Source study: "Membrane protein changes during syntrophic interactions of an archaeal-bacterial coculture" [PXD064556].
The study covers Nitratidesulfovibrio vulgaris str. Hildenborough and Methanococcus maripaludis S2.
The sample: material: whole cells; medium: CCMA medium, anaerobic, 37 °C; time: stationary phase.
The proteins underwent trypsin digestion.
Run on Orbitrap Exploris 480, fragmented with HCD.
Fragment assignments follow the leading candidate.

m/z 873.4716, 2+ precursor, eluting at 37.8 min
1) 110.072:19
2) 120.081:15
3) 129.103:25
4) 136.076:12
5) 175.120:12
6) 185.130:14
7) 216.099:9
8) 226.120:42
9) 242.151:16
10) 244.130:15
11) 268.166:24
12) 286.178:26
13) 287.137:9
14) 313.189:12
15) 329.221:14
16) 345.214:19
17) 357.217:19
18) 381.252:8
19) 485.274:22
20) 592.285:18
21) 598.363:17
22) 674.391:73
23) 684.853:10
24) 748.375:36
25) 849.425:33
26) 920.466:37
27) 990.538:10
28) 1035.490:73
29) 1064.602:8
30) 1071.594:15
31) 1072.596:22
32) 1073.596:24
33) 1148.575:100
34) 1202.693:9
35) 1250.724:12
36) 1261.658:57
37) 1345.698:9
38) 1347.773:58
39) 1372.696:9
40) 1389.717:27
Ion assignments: 175.120 = y1 +R | 592.285 = y4 +NW[Oxidation]T | 748.375 = y6 +GV | 849.425 = y7 +T | 920.466 = y8 +A | 1035.490 = y9 +D | 1148.575 = y10 +L | 1261.658 = y11 +I | 1389.717 = y12 +Q | 244.130 = b3 +ATA | 357.217 = b4 +L | 485.274 = b5 +Q | 598.363 = b6 +I | 1372.696 = y12-NH3 | 226.120 = b3-H2O | 329.221 = a4 | 185.130 = int AL | 242.151 = int LQ | 268.166 = int TAL-H2O | 286.178 = int TAL | 313.189 = int ALQ
Proposed peptide: ATALQILDATGVNW[Oxidation]TR
Confidence in the match: 70%
Neutral mass: 1744.929 Da